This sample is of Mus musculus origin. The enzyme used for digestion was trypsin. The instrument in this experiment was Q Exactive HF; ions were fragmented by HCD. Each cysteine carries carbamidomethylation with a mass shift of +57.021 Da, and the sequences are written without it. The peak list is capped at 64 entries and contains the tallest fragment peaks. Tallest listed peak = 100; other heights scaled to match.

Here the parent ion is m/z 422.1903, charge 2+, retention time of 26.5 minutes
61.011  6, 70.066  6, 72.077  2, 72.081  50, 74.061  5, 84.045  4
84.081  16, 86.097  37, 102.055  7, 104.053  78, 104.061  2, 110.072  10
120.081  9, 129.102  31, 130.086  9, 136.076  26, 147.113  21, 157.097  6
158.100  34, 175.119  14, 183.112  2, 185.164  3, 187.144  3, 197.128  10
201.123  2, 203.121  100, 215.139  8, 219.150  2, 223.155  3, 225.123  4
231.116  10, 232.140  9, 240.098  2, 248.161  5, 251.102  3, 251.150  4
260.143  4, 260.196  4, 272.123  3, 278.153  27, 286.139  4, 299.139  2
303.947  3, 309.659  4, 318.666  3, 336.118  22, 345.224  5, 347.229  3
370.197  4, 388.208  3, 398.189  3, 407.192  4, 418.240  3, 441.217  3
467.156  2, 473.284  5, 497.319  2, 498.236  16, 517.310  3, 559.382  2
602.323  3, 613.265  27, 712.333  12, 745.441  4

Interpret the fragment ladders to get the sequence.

The precursor is at m/z 422.1903, its charge is 2+, and its neutral mass is 842.366 Da.

We read the y series from the C-terminus, starting from water plus a proton (19.018):
y1 147.113: +128.095 = K
y2 278.153: +131.040 = M
y3 441.217: +163.064 = Y
y4 498.236: +57.019 = G
y5 613.265: +115.029 = D
y6 712.333: +99.068 = V
From the last y ion up to MH+: 131.04 = M

MVDGYMK is the matched peptide, and its calculated mass is 842.367 Da.

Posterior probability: 99%
Marked peaks:
ion	m/z
y(1)	147.113
y(2)	278.153
y(3)	441.217
y(4)	498.236
y(5)	613.265
y(6)	712.333
b(2)	231.116
y(1)-H2O	129.102
y(1)-NH3	130.086
y(2)-H2O	260.143
a(2)	203.121
int VDG	272.123
int DGY	336.118
int DGYM	467.156
imm V	72.081
imm K-NH3	84.081
imm M	104.053
imm Y	136.076